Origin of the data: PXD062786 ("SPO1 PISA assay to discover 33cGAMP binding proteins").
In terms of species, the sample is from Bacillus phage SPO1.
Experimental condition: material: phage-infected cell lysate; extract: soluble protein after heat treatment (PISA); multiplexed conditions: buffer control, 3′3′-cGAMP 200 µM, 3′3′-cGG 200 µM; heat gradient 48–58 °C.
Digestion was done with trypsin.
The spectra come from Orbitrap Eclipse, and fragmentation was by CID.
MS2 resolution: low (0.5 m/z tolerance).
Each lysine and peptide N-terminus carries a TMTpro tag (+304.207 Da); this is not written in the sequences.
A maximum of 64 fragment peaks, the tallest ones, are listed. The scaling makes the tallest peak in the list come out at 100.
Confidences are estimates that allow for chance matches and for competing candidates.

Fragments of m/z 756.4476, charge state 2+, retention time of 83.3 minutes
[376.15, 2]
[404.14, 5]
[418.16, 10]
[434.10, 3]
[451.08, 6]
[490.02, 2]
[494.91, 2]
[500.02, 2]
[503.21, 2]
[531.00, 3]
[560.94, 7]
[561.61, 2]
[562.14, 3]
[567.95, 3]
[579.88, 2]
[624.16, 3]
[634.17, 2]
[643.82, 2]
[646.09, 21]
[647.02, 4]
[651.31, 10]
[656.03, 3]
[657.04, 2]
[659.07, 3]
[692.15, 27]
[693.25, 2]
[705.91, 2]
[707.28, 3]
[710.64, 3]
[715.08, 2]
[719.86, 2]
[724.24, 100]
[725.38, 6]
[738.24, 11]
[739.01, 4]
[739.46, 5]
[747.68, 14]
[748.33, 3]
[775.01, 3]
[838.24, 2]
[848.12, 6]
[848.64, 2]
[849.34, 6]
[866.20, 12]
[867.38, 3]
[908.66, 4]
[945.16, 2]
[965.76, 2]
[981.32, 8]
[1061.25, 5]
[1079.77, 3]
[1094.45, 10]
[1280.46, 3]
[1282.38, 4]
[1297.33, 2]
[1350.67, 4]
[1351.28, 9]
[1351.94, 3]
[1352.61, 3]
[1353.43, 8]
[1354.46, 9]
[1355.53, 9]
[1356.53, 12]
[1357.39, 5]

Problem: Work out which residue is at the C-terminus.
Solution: Lysine, written K.

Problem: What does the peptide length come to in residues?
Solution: It has 8 residues.

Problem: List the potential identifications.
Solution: ILDQSAEK
How sure: 0.99

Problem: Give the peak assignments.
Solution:
418.16 → b1
451.08 → y1
503.21 → a2
634.17 → y3-NH3
646.09 → b3
647.02 → b3 13C
651.31 → y3
738.24 → y4
866.20 → y5
867.38 → y5 13C
981.32 → y6
1061.25 → b7
1094.45 → y7